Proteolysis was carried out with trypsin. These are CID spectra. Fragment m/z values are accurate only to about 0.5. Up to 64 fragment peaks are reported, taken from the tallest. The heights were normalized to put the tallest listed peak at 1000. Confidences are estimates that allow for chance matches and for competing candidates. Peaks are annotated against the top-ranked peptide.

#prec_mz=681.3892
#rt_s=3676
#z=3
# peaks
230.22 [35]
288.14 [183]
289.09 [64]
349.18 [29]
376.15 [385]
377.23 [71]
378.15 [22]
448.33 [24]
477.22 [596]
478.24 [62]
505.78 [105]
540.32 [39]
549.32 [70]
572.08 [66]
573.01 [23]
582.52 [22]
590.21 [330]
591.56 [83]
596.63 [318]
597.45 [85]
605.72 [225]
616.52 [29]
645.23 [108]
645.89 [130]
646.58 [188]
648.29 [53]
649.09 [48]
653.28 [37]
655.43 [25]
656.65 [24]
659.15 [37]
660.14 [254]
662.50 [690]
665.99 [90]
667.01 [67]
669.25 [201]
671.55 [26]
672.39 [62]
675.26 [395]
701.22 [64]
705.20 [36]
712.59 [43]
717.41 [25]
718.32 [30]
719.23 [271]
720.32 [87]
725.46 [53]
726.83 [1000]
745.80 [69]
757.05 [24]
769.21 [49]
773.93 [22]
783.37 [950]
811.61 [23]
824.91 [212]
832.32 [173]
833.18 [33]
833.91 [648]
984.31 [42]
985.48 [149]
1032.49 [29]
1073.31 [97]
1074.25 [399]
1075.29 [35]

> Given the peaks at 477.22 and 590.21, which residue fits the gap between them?
The two peaks differ by 112.99; this matches leucine or isoleucine (L/I), residue mass 113.08.

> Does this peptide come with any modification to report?
Yes, the peptide has a TMT 6/10/11-plex tag on the N-terminus and a TMT 6/10/11-plex tag on K14.

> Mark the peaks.
726.83: b11(2+)
783.37: b12(2+)
662.50: b10(2+)
833.91: b13(2+)
477.22: y2
675.26: precursor-H2O(3+)
376.15: y1
590.21: y3
596.63: b9-H2O(2+)
719.23: y4
605.72: b9(2+)
824.91: b13-H2O(2+)
832.32: y5
505.78: b7(2+)
720.32: y4 isotope
377.23: y1 isotope
549.32: b8(2+)
701.22: y4-H2O
478.24: y2 isotope
833.18: y5 isotope
1032.49: y7

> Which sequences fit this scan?
[+229.1629]-TLHQGEDSLLELTK[+229.1629], probability 99%

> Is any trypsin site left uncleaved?
No missed cleavages.

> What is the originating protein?
HECT domain E3 ubiquitin protein ligase 4 (Hectd4, E9Q2E4), residues 2966 to 2979.

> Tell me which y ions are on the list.
y1, y2, y3, y4, y5 and y7.

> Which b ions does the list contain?
b7, b8, b9, b10, b11, b12 and b13.